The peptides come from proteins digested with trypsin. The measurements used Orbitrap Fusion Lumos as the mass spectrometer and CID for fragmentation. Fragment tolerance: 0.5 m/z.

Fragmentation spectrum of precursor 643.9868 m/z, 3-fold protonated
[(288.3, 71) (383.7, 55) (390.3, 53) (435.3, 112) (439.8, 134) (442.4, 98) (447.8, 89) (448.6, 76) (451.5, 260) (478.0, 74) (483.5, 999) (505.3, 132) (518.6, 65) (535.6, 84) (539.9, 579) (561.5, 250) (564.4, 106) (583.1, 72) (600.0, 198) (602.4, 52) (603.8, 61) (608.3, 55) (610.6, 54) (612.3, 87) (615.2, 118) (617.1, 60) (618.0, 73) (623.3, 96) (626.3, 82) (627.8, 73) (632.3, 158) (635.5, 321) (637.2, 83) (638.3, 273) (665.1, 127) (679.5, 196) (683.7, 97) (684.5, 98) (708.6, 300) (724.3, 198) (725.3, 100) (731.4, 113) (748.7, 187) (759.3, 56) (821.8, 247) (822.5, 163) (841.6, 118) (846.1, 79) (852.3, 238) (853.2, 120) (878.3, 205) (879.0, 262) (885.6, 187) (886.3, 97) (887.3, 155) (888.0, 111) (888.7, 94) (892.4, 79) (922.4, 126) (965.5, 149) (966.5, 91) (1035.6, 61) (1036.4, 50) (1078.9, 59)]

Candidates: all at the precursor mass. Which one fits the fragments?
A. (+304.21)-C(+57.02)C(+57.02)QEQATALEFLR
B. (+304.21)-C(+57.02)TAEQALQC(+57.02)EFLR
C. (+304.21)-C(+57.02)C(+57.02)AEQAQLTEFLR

(B)
Looking at matched b and y ions, we get 4 for A, 12 for B and 5 for C.

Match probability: 0.99
Peak labels:
y2: 288.3
y3: 435.3
y7^2+ or b6^2+: 483.5
b7^2+: 539.9
y4: 564.4
b8^2+: 603.8
b3: 637.2
b9^2+: 683.7
y5: 724.3
y5 isotope: 725.3
b11^2+: 821.8
y6: 852.3
y6 isotope: 853.2
b12^2+: 878.3
y7 or b6: 965.5